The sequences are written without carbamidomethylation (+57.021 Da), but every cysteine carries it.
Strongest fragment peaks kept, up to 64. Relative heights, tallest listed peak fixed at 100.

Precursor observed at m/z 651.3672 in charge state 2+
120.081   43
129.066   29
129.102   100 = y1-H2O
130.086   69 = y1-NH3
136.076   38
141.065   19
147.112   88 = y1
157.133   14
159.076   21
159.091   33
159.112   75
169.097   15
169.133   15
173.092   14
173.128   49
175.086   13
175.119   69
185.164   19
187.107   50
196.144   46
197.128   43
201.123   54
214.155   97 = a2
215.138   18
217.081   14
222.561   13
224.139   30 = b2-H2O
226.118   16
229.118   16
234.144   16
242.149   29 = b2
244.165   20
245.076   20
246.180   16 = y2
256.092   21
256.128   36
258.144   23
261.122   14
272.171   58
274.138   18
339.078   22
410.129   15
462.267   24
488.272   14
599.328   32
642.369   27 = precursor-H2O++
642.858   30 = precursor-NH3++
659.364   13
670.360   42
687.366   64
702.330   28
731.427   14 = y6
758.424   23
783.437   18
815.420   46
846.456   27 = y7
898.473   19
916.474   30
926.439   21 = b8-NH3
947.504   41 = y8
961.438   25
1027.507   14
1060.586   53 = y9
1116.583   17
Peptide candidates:
1) QIITDKEDLVK, very high
Mods: none | Mass error: -3.1 ppm | Matched intensity: 31% | Cleavages seen: 6 of 10 | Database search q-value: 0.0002 | Protein match: Vacuolar protein sorting-associated protein 37A (Vps37a, Q8CHS8) | Residues: 264-274 | Measured neutral mass: 1300.720 Da | Order not shown by the fragments: Q1-I2, K6-L9

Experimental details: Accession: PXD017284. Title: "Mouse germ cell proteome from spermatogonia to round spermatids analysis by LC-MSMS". organism=Mus musculus. The sample: material: male germ cells; time: round spermatids; fraction: fraction 1. Enzyme: trypsin. The fragmentation method was HCD, and the measurements were made on Q Exactive HF.